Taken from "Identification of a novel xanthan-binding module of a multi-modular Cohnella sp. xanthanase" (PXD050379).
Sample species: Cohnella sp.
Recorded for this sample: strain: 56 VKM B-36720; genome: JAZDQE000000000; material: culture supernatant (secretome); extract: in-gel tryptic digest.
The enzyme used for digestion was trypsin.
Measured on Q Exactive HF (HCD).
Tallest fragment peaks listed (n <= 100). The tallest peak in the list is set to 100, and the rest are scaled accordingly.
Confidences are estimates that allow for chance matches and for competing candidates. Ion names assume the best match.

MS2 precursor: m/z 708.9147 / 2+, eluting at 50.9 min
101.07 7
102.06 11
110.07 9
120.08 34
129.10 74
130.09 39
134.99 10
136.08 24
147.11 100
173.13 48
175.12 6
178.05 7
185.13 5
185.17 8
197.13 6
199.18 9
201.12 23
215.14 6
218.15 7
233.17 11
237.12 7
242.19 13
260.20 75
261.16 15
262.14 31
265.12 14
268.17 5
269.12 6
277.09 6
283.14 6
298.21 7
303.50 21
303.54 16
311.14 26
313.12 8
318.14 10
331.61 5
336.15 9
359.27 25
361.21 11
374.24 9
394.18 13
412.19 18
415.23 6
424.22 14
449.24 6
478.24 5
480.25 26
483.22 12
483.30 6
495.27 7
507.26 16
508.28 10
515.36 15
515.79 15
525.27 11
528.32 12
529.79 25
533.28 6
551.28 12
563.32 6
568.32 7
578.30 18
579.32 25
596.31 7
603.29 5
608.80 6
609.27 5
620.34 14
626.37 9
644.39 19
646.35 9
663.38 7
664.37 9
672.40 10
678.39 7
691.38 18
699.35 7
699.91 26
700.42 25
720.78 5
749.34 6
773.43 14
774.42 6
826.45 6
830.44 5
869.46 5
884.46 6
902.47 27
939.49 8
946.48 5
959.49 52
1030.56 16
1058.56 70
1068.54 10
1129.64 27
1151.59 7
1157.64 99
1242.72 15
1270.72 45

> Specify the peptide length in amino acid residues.
Residue count: 12.

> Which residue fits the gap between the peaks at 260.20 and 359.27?
Gap 99.07: valine (V), residue mass 99.07.

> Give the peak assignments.
147.11 y1 +K; 260.20 y2 +I; 359.27 y3 +V; 515.36 y5 +GV; 644.39 y6 +E; 626.37 b5; 773.43 b6 +F; 902.47 b7 +E; 959.49 b8 +G; 480.25 b8++; 1058.56 b9 +V; 529.79 b9++; 1157.64 b10 +V; 579.32 b10++; 1270.72 b11 +I; 129.10 y1-H2O; 130.09 y1-NH3; 242.19 y2-H2O; 269.12 b2-NH3; 495.27 b4-H2O; 884.46 b7-H2O; 102.06 a1; 1030.56 a9; 1129.64 a10; 1242.72 a11; 699.91 precursor-H2O++; 233.17 int LF-CO; 261.16 int LF; 101.07 imm(Q); 120.08 imm(F)

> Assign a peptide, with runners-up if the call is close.
ERVQLFEGVVIK [0.99]